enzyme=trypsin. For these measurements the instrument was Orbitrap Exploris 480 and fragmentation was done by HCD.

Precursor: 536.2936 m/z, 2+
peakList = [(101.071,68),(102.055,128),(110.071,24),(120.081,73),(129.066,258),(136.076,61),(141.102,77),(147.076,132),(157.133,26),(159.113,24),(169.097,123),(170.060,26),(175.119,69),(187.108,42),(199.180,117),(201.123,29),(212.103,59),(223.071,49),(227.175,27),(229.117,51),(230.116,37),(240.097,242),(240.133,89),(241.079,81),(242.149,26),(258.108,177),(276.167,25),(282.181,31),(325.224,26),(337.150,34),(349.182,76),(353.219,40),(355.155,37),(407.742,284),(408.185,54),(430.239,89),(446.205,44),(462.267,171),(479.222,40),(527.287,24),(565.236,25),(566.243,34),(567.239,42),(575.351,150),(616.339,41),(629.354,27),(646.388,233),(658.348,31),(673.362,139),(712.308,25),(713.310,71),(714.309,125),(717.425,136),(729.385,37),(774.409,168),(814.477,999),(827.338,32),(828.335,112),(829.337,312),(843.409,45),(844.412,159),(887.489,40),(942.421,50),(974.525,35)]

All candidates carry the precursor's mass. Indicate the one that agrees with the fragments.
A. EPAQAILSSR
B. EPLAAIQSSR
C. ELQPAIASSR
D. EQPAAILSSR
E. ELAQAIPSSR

Final answer: D, EQPAAILSSR.

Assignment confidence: 99%
Fragment ions:
immonium Q: 101.071
a1: 102.055
PA-CO internal: 141.102
PA internal: 169.097
y1: 175.119
IL-CO internal: 199.180
LS internal: 201.123
IL internal: 227.175
a2: 230.116
b2-H2O: 240.097
PAA internal: 240.133
b2-NH3: 241.079
b2: 258.108
b3-H2O: 337.150
y3: 349.182
PAAI internal: 353.219
y8++: 407.742
b4-H2O: 408.185
y4: 462.267
b5-H2O: 479.222
p-H2O++: 527.287
y5: 575.351
y6: 646.388
y7: 717.425
y8: 814.477
Likely interfering peptide: GAIDFC(cam)ETR/2 at m/z 534.74, with b2 129.066, b3 242.149, y2 276.167, y4 565.236, y5 712.308, y6 827.338